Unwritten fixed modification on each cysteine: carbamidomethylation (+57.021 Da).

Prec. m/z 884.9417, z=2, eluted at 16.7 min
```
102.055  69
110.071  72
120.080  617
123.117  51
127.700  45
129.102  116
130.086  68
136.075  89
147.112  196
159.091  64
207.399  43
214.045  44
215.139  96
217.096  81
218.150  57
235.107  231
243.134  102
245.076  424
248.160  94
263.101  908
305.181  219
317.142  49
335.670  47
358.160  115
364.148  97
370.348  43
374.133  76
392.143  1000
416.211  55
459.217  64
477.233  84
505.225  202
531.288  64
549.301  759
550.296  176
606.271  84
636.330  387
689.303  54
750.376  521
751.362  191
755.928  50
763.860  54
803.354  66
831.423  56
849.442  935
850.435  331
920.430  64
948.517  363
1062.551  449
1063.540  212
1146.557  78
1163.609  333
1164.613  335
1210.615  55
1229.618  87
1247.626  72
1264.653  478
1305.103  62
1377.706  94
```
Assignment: FDELTTNVVNSPFSAK
Posterior probability: 99%
Modified residues: none; Monoisotopic mass: 1767.8679 Da; Error: +0.5 ppm; Protein: S5 DRBM domain-containing protein (DDB_G0293090, Q54CA5); Position in protein: 709-724; Taxon: Dictyostelium discoideum; Observed mass: 1767.869 Da; Residues the ladder does not order: F1-D2, P12-F13
Fragment matches: 102.055 -> imm E, 120.080 -> imm F, 129.102 -> y1-H2O, 130.086 -> y1-NH3, 147.112 -> y1, 215.139 -> int LT, 218.150 -> y2, 235.107 -> a2, 243.134 -> int EL, 245.076 -> int DE, 263.101 -> b2, 305.181 -> y3, 317.142 -> int TTN, 358.160 -> int DEL, 364.148 -> a3, 374.133 -> b3-H2O, 392.143 -> b3, 416.211 -> int TTNV, 477.233 -> a4, 505.225 -> b4, 531.288 -> y5-H2O, 549.301 -> y5, 606.271 -> b5, 636.330 -> y6, 689.303 -> b6-H2O, 750.376 -> y7, 803.354 -> b7-H2O, 831.423 -> y8-H2O, 849.442 -> y8, 920.430 -> b8, 948.517 -> y9, 1062.551 -> y10, 1163.609 -> y11, 1164.613 -> y11 13C, 1247.626 -> y12-NH3, 1264.653 -> y12

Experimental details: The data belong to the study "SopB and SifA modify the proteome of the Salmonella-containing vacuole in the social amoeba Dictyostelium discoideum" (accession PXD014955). The study covers Dictyostelium discoideum and Salmonella enterica subsp. enterica serovar Typhimurium str. 14028S. Sample details: fraction: gel slice 2. Proteins were proteolysed with trypsin. Instrument and fragmentation method: Q Exactive, HCD.